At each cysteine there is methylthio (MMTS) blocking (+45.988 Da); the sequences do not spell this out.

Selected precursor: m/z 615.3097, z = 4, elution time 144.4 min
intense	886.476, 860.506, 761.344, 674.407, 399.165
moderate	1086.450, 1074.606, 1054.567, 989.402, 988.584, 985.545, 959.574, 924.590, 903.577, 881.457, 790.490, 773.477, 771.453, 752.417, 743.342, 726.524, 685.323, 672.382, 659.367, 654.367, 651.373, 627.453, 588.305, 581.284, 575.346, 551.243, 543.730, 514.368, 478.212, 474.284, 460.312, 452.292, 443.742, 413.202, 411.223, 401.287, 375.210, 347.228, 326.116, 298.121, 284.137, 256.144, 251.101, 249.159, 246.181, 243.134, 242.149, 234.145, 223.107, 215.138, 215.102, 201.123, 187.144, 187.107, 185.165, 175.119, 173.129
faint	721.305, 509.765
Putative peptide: YSIQAIWNLGYMHEHGLGVNR
Est. probability: 0.90
Modifications: none
Theoretical neutral mass: 2457.2012 Da
Precursor mass error: +3.5 ppm
Bond coverage: 6 of 20
Species: Saccharomyces cerevisiae
Precursor neutral mass: 2457.210 Da
Residues the ladder does not order: Y1-S2, I3-L9, G10-M12, H15-N20
Peak identities: 685.323 -> y12 2+, 752.417 -> y7, 175.119 -> y1, 881.457 -> y8, 223.107 -> a2, 251.101 -> b2, 509.765 -> y9 2+

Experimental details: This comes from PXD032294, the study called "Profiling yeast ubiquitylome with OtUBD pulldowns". Derived from Saccharomyces cerevisiae. Sample details: material: whole cell lysate, affinity pulldown eluate; medium: YPD; time: mid-exponential phase. Proteins were cut into peptides with trypsin. The mass spectrometer was Q Exactive.